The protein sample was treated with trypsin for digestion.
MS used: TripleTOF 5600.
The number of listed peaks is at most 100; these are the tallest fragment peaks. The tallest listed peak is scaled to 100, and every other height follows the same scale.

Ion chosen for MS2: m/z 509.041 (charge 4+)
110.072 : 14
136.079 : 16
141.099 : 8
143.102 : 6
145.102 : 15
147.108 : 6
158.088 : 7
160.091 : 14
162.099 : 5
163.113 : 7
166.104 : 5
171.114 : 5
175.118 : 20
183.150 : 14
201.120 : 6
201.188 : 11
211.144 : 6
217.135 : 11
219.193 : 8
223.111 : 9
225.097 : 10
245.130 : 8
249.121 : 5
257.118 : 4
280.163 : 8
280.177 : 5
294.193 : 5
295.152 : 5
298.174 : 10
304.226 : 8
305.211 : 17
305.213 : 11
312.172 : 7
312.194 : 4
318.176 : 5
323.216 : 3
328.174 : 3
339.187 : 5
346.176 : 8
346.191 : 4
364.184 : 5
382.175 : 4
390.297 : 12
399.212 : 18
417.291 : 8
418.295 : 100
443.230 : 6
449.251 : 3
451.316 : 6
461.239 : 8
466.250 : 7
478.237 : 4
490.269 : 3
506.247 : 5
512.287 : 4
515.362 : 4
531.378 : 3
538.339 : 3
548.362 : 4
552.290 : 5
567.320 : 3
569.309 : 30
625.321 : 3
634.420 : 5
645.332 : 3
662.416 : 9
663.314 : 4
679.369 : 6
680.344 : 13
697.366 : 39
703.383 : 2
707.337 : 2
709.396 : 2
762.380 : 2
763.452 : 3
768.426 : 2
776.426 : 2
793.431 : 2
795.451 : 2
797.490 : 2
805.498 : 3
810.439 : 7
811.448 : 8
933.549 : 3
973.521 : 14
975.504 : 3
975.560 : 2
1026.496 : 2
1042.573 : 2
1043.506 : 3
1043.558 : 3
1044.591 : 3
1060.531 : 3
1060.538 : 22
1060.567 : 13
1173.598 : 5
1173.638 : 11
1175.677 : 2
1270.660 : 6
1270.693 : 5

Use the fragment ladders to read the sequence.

The precursor appears at m/z 509.041 with charge 4+; its neutral mass is 2032.135 Da.

The y series goes from the C-terminus, and its starting value is water plus a proton (19.018):
y1 175.118: +156.100 = R
y2 312.172: +137.054 = H
y3 399.212: +87.040 = S
y4 512.287: +113.075 = L/I
y5 569.309: +57.022 = G
y6 697.366: +128.057 = Q
y8 973.521: +276.155 = a gap, perhaps L/I + Y
y9 1060.567: +87.046 = S
y10 1173.638: +113.071 = L/I
y11 1270.693: +97.055 = P
Remainder from the last y ion to MH+: 762.45 = a gap, left open

b-ion ladder, read starting at the N-terminus, from a single proton (1.007):
b1 418.295: +417.288 = L/I with the terminal +304.21
b3 662.416: +244.121 = a gap, perhaps F + P, or L/I + M
b4 763.452: +101.036 = T

Sequence with mass gaps: (+304.21)-L[244.121]TPLS[276.155]QGLSHR. Mass does not tell L from I, so L stands for either.

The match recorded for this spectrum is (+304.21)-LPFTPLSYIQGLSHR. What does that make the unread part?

- PF: calculated 244.121, observed 244.121
- YI: calculated 276.147, observed 276.155
Whole peptide: calculated 2032.141 Da, measured 2032.135.

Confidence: 99%
Identified fragments: y1 +R = 175.12, y2 +H = 312.17, y3 +S = 399.21, y4 +L = 512.29, y5 +G = 569.31, y6 +Q = 697.37, y8 +YI = 973.52, y9 +S = 1060.57, y10 +L = 1173.64, y11 +P = 1270.69, b1 +(+304.21)-L = 418.30, b3 +PF = 662.42, b4 +T = 763.45, y2-NH3 = 295.15, y5-NH3 = 552.29, y6-H2O = 679.37, y6-NH3 = 680.34, y7-NH3 = 793.43, a1 = 390.30, a3 = 634.42, GL internal = 171.11, PL-CO internal = 183.15, PL internal = 211.14, PF-CO internal = 217.14, SH internal = 225.10, PF internal = 245.13, FT internal = 249.12, PLS-H2O internal = 280.16, PLS internal = 298.17, PFT internal = 346.18, LSY internal = 364.18, PFTP internal = 443.23, PLSY internal = 461.24, imm H = 110.07, cleaved tag = 305.21